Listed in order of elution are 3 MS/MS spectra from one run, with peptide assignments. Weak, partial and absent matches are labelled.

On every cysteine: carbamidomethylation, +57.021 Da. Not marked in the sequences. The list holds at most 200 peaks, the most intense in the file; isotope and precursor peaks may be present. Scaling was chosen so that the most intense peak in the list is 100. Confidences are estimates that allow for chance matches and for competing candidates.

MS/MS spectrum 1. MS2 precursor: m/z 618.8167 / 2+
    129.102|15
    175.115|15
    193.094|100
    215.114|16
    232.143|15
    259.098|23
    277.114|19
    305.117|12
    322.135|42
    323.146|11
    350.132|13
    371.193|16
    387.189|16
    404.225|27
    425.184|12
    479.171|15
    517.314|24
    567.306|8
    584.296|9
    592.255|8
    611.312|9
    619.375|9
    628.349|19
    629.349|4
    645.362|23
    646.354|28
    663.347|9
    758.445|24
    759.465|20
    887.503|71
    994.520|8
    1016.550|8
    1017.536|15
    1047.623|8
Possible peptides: unknown

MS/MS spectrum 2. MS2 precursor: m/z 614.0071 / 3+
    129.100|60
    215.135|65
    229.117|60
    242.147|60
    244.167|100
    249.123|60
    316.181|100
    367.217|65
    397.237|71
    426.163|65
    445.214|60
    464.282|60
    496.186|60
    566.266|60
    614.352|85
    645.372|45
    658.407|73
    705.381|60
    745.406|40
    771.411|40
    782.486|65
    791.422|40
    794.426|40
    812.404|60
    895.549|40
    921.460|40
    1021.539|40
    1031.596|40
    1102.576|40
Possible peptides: no reliable match

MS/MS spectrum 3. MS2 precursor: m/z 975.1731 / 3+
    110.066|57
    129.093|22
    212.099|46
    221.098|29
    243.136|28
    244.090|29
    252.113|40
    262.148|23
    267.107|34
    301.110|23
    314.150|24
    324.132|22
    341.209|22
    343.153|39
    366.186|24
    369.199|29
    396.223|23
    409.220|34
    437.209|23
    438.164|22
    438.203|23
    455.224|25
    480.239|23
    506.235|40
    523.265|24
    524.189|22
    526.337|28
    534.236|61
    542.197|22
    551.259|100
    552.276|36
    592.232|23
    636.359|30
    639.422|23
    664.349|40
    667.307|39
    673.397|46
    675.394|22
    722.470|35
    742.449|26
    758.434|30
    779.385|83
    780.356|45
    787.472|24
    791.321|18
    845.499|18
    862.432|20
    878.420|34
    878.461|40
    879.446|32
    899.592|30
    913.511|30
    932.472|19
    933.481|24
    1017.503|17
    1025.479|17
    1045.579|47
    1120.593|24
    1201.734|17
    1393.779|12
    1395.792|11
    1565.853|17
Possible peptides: unknown

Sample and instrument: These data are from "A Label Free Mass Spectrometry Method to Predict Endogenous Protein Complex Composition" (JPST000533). Sampled organism(s): Arabidopsis thaliana. Protein digestion was performed with trypsin.